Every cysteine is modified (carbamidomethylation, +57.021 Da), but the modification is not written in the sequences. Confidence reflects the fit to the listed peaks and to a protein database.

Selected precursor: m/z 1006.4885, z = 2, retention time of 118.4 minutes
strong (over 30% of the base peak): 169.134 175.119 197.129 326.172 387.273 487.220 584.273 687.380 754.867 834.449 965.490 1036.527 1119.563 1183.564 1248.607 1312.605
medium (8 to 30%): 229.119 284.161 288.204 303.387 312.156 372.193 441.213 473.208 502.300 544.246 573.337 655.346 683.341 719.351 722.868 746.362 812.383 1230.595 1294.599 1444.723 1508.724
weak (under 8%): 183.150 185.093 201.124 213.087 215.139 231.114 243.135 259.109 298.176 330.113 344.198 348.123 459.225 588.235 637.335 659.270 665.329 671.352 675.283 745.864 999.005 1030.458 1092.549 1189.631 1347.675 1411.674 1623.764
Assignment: QFLDPVEM[+15.9949]AMFNADVIR (prob. 99%)
Chemical formula: C89H138N22O27S2
Calculated mass: 2010.9543 Da
Explained intensity: 89%
From protein: F420-dependent methylenetetrahydromethanopterin dehydrogenase (mtd, Q6M099)
Position in protein: 126-142
Taxon: Methanococcus maripaludis
Observed mass: 2010.962 Da
Stretches of unproven order: Q1-L3
Assignments: 169.134: int. PV-CO, 175.119: y1, 185.093: int. DP-CO, 197.129: int. PV, 201.124: int. LD-CO, 213.087: int. DP, 229.119: int. LD, 259.109: b2-NH3, 288.204: y2, 312.156: int. DPV, 326.172: int. LDP, 330.113: int. EM[+15.9949]A-H2O, 348.123: int. EM[+15.9949]A, 372.193: b3-NH3, 387.273: y3, 473.208: int. PVEM[+15.9949], 487.220: b4-NH3, 502.300: y4, 544.246: int. PVEM[+15.9949]A, 573.337: y5, 584.273: b5-NH3, 675.283: int. PVEM[+15.9949]AM, 683.341: b6-NH3, 687.380: y6, 722.868: y13-CH4SO²⁺, 745.864: y13-H2O²⁺, 746.362: y13-H2O²⁺ iso1, 754.867: y13²⁺, 812.383: y14²⁺, 834.449: y7, 965.490: y8, 1030.458: b9-NH3, 1036.527: y9, 1119.563: y10-CH4SO, 1183.564: y10, 1248.607: y11-CH4SO, 1294.599: y11-H2O, 1312.605: y11, 1347.675: y12-CH4SO, 1411.674: y12, 1444.723: y13-CH4SO, 1508.724: y13, 1623.764: y14

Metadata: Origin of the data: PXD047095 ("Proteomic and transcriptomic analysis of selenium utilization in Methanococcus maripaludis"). The sample analysed here came from Methanococcus maripaludis. The study asks which genes and proteins of the methanogenic archaeon Methanococcus maripaludis respond to selenium supply. Five replicate cultures grown with selenite (culture 0) were serially passaged eight times in selenium-free medium (cultures 1 to 8), and the proteome and transcriptome of selenium-adequate and selenium-depleted cells were compared. Selenium sources and putative transporter mutants were further tested with a reporter strain. The sample: strain: JJ (DSM 2067); genome: CP026606; material: cells; medium: McSe medium. Peptides were produced with trypsin as the protease. Spectra were acquired by HCD fragmentation; the instrument was Q Exactive.